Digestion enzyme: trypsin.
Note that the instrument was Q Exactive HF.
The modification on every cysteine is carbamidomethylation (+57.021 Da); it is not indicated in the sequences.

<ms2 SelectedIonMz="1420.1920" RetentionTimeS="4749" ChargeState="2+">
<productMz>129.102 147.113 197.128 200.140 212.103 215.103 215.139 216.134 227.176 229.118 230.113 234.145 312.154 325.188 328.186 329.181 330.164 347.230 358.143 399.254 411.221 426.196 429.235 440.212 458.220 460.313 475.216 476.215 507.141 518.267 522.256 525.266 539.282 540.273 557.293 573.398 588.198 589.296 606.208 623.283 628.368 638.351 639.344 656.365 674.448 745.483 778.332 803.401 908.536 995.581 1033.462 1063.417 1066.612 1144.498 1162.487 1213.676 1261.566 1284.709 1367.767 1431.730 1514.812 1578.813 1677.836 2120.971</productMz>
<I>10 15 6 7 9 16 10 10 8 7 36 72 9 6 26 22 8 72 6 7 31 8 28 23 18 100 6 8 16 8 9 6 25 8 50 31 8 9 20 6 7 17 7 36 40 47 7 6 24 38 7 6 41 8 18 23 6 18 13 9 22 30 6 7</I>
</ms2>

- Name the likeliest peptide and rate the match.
  VDLTQVM[+15.9949]DDEVFM[+15.9949]AFASYATIILSK, confident, 99%

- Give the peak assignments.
  y1 (147.113), y2 (234.145), y3 (347.230), y4 (460.313), y5 (573.398), y6 (674.448), y7 (745.483), y8 (908.536), y9 (995.581), y10 (1066.612), y11 (1213.676), y12 (1284.709), y13 (1431.730), y14 (1578.813), b2 (215.103), b3 (328.186), b4 (429.235), b5 (557.293), b6 (656.365), b7 (803.401), b9 (1033.462), b10 (1162.487), b11 (1261.566), y1-H2O (129.102), y2-H2O (216.134), y13-CH4SO (1367.767), b4-H2O (411.221), b5-H2O (539.282), b5-NH3 (540.273), b6-H2O (638.351), b6-NH3 (639.344), b10-H2O (1144.498), a6 (628.368), internal-LT-H2O (197.128), internal-TQ-H2O (212.103), internal-LT (215.139), internal-II (227.176), internal-DL (229.118), internal-TQ (230.113), internal-DLT-H2O (312.154), internal-TQV (329.181), internal-DLT (330.164), internal-TQVM[+15.9949] (476.215), internal-M[+15.9949]DDE (507.141)

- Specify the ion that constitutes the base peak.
  You are looking at y4 at m/z 460.313, which corresponds to the last 4 residues (ILSK), charge 1+.

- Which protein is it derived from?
  Microsomal glutathione S-transferase 1 (MGST1, P10620), residues 2 to 26.

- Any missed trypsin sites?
  There are none.

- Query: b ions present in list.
  b2, b3, b4, b5, b6, b7, b9, b10 and b11.